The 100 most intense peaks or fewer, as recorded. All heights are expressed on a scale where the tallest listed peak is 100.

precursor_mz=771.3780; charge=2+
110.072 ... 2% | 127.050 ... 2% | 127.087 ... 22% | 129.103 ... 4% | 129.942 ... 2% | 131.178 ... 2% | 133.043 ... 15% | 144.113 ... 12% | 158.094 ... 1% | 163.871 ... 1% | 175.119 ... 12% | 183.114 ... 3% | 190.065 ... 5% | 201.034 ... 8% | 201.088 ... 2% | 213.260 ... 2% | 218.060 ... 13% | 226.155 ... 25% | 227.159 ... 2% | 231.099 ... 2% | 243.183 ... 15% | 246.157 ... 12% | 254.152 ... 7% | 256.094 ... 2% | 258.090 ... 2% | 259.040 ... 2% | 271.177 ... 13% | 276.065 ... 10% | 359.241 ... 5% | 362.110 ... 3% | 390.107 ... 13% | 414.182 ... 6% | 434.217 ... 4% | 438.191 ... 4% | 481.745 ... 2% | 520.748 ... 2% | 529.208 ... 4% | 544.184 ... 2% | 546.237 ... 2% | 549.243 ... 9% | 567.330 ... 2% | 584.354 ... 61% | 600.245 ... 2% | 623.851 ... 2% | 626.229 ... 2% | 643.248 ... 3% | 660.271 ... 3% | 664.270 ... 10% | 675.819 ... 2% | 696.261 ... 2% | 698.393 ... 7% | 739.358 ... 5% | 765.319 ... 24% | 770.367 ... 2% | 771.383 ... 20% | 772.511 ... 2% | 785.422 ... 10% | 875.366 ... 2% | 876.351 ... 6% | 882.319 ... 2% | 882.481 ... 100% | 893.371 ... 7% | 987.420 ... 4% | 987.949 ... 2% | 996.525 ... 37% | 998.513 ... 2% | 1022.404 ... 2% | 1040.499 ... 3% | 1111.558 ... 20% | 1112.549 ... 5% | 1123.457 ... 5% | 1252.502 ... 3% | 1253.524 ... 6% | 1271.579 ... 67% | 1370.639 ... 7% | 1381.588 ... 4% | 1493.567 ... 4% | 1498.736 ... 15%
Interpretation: K[+43.0058]VC[+57.0215]DNPSNPQLAR
Match confidence: fairly high
Mods: carbamylation on K1 and carbamidomethylation on C3; Molecular formula: C62H104N22O22S; Calculated monoisotopic mass: 1540.7416 Da; Cleavages seen: 11 of 12; Observed mass: 1540.741 Da
Peak identities: 133.043 (C(cam) immonium), 144.113 (a1), 158.094 (y1-17), 175.119 (y1), 243.183 (a2), 246.157 (y2), 254.152 (b2-17), 271.177 (b2), 276.065 (internal C[+57.0215]D), 359.241 (y3), 390.107 (internal C[+57.0215]DN), 414.182 (b3-17), 529.208 (b4-17), 546.237 (b4), 567.330 (y5-17), 584.354 (y5), 643.248 (b5-17), 660.271 (b5), 675.819 (b12-17^2+), 698.393 (y6), 771.383 (p^2+), 785.422 (y7), 882.481 (y8), 996.525 (y9), 1111.558 (y10), 1271.579 (y11), 1370.639 (y12)

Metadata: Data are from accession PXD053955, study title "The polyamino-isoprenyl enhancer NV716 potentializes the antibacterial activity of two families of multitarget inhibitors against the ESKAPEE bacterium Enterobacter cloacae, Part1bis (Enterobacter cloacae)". Source species: Enterobacter cloacae. Conditions of this sample: strain: ATCC 23355; material: cell lysate; extract: streptavidin enrichment of click-labelled proteins. The proteins underwent trypsin digestion. Acquisition instrument: Q Exactive Plus. The software merged each recognised isotope cluster into one peak at charge 1.